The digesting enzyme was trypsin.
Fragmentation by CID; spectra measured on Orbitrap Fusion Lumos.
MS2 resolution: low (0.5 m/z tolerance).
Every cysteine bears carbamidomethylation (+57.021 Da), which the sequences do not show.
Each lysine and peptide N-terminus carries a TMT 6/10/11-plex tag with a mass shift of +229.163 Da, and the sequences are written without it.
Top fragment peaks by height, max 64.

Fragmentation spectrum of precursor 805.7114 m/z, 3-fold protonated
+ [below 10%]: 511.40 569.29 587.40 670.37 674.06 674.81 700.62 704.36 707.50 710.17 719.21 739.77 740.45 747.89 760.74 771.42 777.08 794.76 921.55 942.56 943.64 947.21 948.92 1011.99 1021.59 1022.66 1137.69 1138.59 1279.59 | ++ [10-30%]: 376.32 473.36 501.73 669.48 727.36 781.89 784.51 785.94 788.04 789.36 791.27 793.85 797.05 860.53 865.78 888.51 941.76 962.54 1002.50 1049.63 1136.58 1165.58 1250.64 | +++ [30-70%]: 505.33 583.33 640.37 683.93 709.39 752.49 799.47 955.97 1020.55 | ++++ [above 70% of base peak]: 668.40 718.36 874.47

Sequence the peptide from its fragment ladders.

The 3+ precursor ion, m/z 805.7114, has neutral mass 2414.112 Da.

y ladder (C-terminus first), start = water + proton (19.018):
y1 376.32: +357.30 = K(+229.16)
y2 505.33: +129.01 = E
y3 668.40: +163.07 = Y
y4 799.47: +131.07 = M
y5 962.54: +163.07 = Y
y6 1049.63: +87.09 = S
y7 1136.58: +86.95 = S
y8 1250.64: +114.06 = N
Between the last y ion and the whole peptide (MH+): 1164.48 = an unresolved gap

b series, N-terminal end first, starting from the mass of a proton (1.007):
b? 789.36: +788.35 = an unresolved gap
b? 888.51: +99.15 = V
b? 1002.50: +113.99 = N
b? 1165.58: +163.08 = Y
b? 1279.59: +114.01 = N

Reading, N- to C-terminus: [788.35]VNYNSSYMYEK (unresolved stretches are given as masses).

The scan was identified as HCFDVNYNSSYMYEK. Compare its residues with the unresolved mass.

The gap of 788.35 is [TMT6plex]-HC[Carbamidomethyl]FD, calculated 788.348.
The whole peptide comes to 2414.108 Da, against 2414.112 measured.

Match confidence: 0.99
Marked peaks: 376.32 = y1, 505.33 = y2, 668.40 = y3, 799.47 = y4, 962.54 = y5, 1049.63 = y6, 1136.58 = y7, 1250.64 = y8, 707.50 = y9²⁺, 789.36 = b4, 888.51 = b5, 1002.50 = b6, 501.73 = b6²⁺, 1165.58 = b7, 583.33 = b7²⁺, 1279.59 = b8, 640.37 = b8²⁺, 683.93 = b9²⁺, 727.36 = b10²⁺, 874.47 = b12²⁺, 955.97 = b13²⁺, 1020.55 = b14²⁺, 771.42 = b4-H2O, 674.81 = b9-H2O²⁺, 718.36 = b10-H2O²⁺, 669.48 = y3 iso1, 1137.69 = y7 iso1